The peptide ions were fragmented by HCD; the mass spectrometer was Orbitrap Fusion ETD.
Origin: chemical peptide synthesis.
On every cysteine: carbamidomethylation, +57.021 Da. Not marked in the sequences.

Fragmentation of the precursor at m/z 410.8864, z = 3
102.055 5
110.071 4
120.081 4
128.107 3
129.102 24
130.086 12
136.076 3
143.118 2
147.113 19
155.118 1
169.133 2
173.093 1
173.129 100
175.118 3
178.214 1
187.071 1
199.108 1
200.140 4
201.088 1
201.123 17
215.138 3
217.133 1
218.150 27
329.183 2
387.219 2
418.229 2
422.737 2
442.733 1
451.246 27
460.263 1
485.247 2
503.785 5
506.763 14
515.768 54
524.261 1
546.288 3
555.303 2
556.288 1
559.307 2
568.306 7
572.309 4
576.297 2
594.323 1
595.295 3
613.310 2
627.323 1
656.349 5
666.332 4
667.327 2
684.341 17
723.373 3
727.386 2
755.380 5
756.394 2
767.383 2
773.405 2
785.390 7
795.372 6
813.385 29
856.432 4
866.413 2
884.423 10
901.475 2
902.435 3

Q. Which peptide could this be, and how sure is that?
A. SLEGAARGAAEAK
Match confidence: 0.99
Other possibilities: none in contention

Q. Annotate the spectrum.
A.
- 102.055: imm E
- 129.102: y1-H2O
- 130.086: y1-NH3
- 147.113: y1
- 173.093: AE-CO internal
- 173.129: a2
- 187.071: EG internal
- 200.140: y2-H2O
- 201.088: AE internal
- 201.123: b2
- 218.150: y2
- 329.183: y3-H2O
- 387.219: y8^2+
- 418.229: y4
- 422.737: y9^2+
- 442.733: b10^2+
- 451.246: y10^2+
- 506.763: y11-H2O^2+
- 515.768: y11^2+
- 546.288: y6
- 572.309: y12^2+
- 756.394: y8-NH3